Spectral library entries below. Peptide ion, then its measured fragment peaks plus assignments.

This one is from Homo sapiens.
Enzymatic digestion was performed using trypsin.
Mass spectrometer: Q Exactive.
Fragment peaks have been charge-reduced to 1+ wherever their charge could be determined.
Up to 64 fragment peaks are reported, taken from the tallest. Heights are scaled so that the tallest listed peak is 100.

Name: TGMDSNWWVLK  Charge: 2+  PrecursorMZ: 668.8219
[147.112] 22 [y(1)]
[159.076] 23 [b(2)]
[159.091] 8 [immonium W]
[167.055] 3
[199.180] 10
[201.123] 4
[227.176] 6
[234.123] 8
[245.095] 4
[247.074] 7 [int MD]
[260.197] 22 [y(2)]
[273.914] 4
[299.064] 4
[327.204] 6
[359.026] 23
[359.266] 21 [y(3)]
[405.142] 7 [b(4)]
[436.725] 8
[504.194] 6
[545.346] 19 [y(4)]
[605.339] 5
[731.425] 19 [y(5)]
[845.470] 11 [y(6)]
[847.447] 6
[872.451] 29
[882.437] 7
[883.434] 17
[932.497] 24 [y(7)]
[996.515] 6
[1047.527] 100 [y(8)]
[1074.514] 12
[1178.554] 15 [y(9)]
[1235.583] 20 [y(10)]
[1348.089] 6
ID confidence: 0.99